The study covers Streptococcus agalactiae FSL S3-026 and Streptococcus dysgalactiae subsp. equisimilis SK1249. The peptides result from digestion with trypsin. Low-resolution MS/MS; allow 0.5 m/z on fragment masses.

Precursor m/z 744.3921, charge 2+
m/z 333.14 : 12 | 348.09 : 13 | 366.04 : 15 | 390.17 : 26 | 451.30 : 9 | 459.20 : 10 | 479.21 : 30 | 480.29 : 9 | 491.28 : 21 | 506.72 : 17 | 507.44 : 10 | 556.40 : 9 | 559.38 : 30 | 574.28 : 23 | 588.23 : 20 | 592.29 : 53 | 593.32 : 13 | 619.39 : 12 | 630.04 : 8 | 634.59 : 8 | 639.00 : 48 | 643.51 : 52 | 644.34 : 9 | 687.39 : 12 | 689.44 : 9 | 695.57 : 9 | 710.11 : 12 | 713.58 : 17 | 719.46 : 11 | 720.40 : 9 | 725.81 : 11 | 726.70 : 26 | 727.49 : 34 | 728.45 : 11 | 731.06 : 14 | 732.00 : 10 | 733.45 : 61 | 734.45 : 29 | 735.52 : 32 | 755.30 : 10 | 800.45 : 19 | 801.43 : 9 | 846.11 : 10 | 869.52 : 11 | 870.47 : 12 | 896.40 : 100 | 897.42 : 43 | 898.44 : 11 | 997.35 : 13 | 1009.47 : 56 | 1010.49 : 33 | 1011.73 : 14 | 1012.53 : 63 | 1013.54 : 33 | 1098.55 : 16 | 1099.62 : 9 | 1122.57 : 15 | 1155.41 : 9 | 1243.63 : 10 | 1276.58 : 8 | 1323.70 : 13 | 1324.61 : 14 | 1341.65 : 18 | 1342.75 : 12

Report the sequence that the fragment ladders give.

The precursor at m/z 744.3921, charge 2+, has a neutral mass of 1486.770 Da.

Here is the y series, read from the C-terminus and starting from water plus a proton (19.018):
y? 333.14: +314.12 = a gap consistent with K/Q + W
y? 390.17: +57.03 = G
y? 491.28: +101.11 = T
y? 619.39: +128.11 = K/Q
y? 733.45: +114.06 = N
y? 896.40: +162.95 = Y
y? 1009.47: +113.07 = L/I
y? 1122.57: +113.10 = L/I
Subtracting the last y ion from MH+: 365.21 = a stretch of undetermined residues

Reading from the N-terminal end, the b series starts at a proton (1.007):
b? 366.04: +365.03 = a stretch of undetermined residues
b? 479.21: +113.17 = L/I
b? 592.29: +113.08 = L/I
b? 755.30: +163.01 = Y
b? 869.52: +114.22 = N
b? 997.35: +127.83 = K/Q
b? 1098.55: +101.20 = T
b? 1155.41: +56.86 = G
b? 1341.65: +186.24 = a gap consistent with W, or A + D, or E + G, or S + V
Remaining mass between the last b ion and MH+ - H2O: 128.12 = K/Q

Together the steps give [365.03]LLYN(K/Q)TG[186.24](K/Q), with each open stretch written as its mass. Each L may be isoleucine.

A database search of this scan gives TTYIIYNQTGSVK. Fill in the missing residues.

TTY accounts for the 365.03 gap (calc. 365.159).
SV accounts for the 186.24 gap (calc. 186.100).
Its calculated mass is 1486.767 Da, and the precursor gives 1486.770.

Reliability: 99%
Peak identities:
y3 333.14
b3-H2O 348.09
b3 366.04
y4 390.17
a4 451.30
b4 479.21
b4 isotope 480.29
y5 491.28
b5-H2O 574.28
b5 592.29
b5 isotope 593.32
y6 619.39
y11(2+) 643.51
y7 733.45
y7 isotope 734.45
p-H2O(2+) 735.52
b6 755.30
b7 869.52
y8 896.40
y8 isotope 897.42
b8 997.35
y9 1009.47
y9 isotope 1010.49
b9 1098.55
b9 isotope 1099.62
y10 1122.57
b10 1155.41
b12-H2O 1323.70
b12-NH3 1324.61
b12 1341.65
b12 isotope 1342.75